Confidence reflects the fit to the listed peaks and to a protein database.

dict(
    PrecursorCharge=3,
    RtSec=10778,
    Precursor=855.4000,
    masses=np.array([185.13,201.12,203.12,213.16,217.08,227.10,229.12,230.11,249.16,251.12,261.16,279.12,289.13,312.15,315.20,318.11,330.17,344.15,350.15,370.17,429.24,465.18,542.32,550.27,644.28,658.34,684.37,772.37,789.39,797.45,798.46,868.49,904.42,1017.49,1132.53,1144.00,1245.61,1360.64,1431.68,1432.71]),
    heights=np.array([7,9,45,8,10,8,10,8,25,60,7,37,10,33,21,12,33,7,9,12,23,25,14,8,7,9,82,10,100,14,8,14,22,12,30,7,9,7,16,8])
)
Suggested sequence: QQFHDAKFMADIDLDPGC[+57.0215]TLNK (confidence 0.90)
PTMs: carbamidomethylation on C18 | Elemental formula: C111H170N30O36S2 | Precursor mass error: -2.1 ppm | Explained intensity: 33% | Protein match: Threonine--tRNA ligase 1, cytoplasmic (TARS1, P26639) | Protein's organism: Homo sapiens | Observed mass: 2563.178 Da | Stretches of unproven order: Q1-M9, P16-L20, N21-K22
Fragment ions:
m/z 261.16: y2
m/z 789.39: y7
m/z 904.42: y8
m/z 1017.49: y9
m/z 1132.53: y10
m/z 1245.61: y11
m/z 1360.64: y12
m/z 1431.68: y13
m/z 772.37: y7-NH3
m/z 318.11: int MAD
m/z 344.15: int DID
m/z 350.15: int FMA
m/z 465.18: int FMAD

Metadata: This one is from Homo sapiens. The sample: material: ectopic endometriotic stromal cells; method: SILAC spike-in standard, Q Exactive LC-MS/MS. Proteins were proteolysed with trypsin. Fragmentation | HCD.